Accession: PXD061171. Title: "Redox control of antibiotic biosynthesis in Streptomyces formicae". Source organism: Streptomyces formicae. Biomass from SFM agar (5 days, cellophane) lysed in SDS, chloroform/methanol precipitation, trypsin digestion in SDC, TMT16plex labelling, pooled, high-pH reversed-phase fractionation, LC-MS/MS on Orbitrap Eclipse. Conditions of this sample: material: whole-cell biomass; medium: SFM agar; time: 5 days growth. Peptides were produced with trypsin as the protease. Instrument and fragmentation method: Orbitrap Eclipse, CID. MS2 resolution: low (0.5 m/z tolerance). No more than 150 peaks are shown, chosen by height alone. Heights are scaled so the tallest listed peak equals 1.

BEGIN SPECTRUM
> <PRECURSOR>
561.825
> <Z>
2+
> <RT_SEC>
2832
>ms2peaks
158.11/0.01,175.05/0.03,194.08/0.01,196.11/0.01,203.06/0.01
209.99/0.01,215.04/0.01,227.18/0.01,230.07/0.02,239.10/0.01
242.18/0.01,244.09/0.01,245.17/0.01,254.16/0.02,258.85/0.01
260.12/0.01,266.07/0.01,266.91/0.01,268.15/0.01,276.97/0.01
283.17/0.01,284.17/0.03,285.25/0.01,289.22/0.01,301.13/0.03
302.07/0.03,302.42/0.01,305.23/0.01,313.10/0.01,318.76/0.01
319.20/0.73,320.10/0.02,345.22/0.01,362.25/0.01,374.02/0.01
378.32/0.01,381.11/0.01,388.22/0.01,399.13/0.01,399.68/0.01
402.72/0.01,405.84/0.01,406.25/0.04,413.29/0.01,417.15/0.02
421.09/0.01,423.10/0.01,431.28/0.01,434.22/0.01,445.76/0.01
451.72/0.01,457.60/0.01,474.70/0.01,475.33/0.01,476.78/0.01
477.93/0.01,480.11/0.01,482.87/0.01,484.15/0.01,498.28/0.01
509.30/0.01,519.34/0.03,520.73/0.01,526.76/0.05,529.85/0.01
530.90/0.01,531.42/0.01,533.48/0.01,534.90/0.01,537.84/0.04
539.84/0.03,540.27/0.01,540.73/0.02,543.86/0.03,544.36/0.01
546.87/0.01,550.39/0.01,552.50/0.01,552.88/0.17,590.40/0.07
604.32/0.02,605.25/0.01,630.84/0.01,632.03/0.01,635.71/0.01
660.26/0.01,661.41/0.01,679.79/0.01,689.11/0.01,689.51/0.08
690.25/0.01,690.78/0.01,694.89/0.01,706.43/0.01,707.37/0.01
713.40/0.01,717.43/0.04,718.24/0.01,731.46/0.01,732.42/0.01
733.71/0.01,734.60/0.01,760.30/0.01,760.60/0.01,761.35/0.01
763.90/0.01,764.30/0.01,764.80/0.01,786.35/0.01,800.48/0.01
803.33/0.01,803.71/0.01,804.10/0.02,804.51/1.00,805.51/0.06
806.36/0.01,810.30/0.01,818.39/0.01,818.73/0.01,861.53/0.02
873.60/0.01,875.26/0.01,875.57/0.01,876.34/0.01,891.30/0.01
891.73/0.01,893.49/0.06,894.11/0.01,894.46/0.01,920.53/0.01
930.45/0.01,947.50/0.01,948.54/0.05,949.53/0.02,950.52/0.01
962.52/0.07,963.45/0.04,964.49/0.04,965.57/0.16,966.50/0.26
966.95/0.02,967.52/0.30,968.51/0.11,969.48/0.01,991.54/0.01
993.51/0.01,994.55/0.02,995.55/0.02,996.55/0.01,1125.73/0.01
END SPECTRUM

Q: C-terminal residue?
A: R = arginine.

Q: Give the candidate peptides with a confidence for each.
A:
1) (+304.21)-TLAVDGSR (99%)

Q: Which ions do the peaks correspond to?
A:
y1 +R: 175.05
y3 +GS: 319.20
y6 +AVD: 604.32
y7 +L: 717.43
b1 +(+304.21)-T: 406.25
b2 +L: 519.34
b3 +A: 590.40
b4 +V: 689.51
b5 +D: 804.51
b6 +G: 861.53
b7 +S: 948.54
y3-H2O: 301.13
y4-NH3: 417.15
parent-H2O++: 552.88
y6 iso1: 605.25
y7 iso1: 718.24
b5 iso1: 805.51
b7 iso1: 949.53